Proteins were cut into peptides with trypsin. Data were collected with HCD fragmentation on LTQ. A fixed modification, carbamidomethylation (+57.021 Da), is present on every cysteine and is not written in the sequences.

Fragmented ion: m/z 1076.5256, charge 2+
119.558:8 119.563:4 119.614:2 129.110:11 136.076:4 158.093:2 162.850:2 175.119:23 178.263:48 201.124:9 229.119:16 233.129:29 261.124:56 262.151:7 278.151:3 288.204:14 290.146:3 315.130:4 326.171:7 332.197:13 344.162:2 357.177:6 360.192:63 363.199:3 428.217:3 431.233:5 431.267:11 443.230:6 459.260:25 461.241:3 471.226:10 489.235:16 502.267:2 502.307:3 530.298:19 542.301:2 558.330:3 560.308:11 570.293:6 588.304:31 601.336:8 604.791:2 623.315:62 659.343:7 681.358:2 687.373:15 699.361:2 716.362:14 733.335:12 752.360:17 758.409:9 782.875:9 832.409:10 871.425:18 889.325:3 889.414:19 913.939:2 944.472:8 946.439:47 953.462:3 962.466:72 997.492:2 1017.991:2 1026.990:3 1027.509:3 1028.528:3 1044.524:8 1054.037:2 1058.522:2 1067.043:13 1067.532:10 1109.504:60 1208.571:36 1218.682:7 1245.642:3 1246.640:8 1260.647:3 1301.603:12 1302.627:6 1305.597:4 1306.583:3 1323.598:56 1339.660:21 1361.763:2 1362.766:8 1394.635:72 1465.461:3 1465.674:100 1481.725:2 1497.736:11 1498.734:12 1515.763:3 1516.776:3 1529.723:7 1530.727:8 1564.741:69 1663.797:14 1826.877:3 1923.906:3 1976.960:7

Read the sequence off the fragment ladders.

Since the precursor at m/z 1076.5256 has charge 2+, its neutral mass is 2151.037 Da.

Series: y; read from: C-terminus; start: water plus a proton (19.018):
y1 175.119: +156.101 = R
y2 262.151: +87.032 = S
y3 363.199: +101.048 = T
y5 623.315: +260.116 = perhaps L/I + M(+15.99), or P + Y (order unknown)
y6 752.360: +129.045 = E
y7 889.414: +137.054 = H
y8 946.439: +57.025 = G
y9 1109.504: +163.065 = Y
y10 1208.571: +99.067 = V
y11 1323.598: +115.027 = D
y12 1394.635: +71.037 = A
y13 1465.674: +71.039 = A
y14 1564.741: +99.067 = V
y15 1663.797: +99.056 = V
y16 1826.877: +163.080 = Y
Subtracting the last y ion from MH+: 325.17 = a gap that this step does not resolve

Series: b; read from: N-terminus; start: a proton (1.007):
b2 229.119: +228.112 = perhaps D + L/I, or E + V, or M + P (order unknown)
b3 326.171: +97.052 = P
b4 489.235: +163.064 = Y
b5 588.304: +99.069 = V
b6 687.373: +99.069 = V
b7 758.409: +71.036 = A
b(n) 944.472: +186.063 = perhaps W, or A + D, or E + G (order unknown)
b(n) 1529.723: +585.251 = a gap that this step does not resolve

Together the steps give (228.112 Da)PYVVAADVYGHE(260.116 Da)TSR, with each open stretch written as its mass.

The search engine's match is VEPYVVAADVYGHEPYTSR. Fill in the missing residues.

Gap 228.112 -> VE (228.111)
Gap 260.116 -> PY (260.116)
Total: 2151.027 Da calculated, 2151.037 Da from the precursor.

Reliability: almost certain
Matched peaks: 136.076 = Imm-Y, 158.093 = y(1)-17, 175.119 = y(1), 201.124 = a(2), 229.119 = b(2), 233.129 = int(PY-28), 261.124 = int(PY), 262.151 = y(2), 326.171 = b(3), 357.177 = int(VAAD), 360.192 = int(PYV), 363.199 = y(3), 459.260 = int(PYVV), 461.241 = a(4), 471.226 = b(4)-18, 489.235 = b(4), 530.298 = int(PYVVA), 560.308 = a(5), 570.293 = b(5)-18, 588.304 = b(5), 601.336 = int(PYVVAA), 604.791 = y(10)^2+, 623.315 = y(5), 687.373 = b(6), 733.335 = y(13)^2+, 752.360 = y(6), 758.409 = b(7), 782.875 = y(14)^2+, 832.409 = y(15)^2+, 889.414 = y(7), 913.939 = y(16)^2+, 944.472 = b(9), 946.439 = y(8), 953.462 = y(17)-18^2+, 962.466 = y(17)^2+, 1017.991 = y(18)-18^2+, 1026.990 = y(18)^2+, 1109.504 = y(9), 1208.571 = y(10), 1305.597 = y(11)-18, 1306.583 = y(11)-17, 1323.598 = y(11), 1394.635 = y(12), 1465.674 = y(13), 1529.723 = b(14), 1530.727 = b(14) isotope, 1564.741 = y(14), 1663.797 = y(15), 1826.877 = y(16)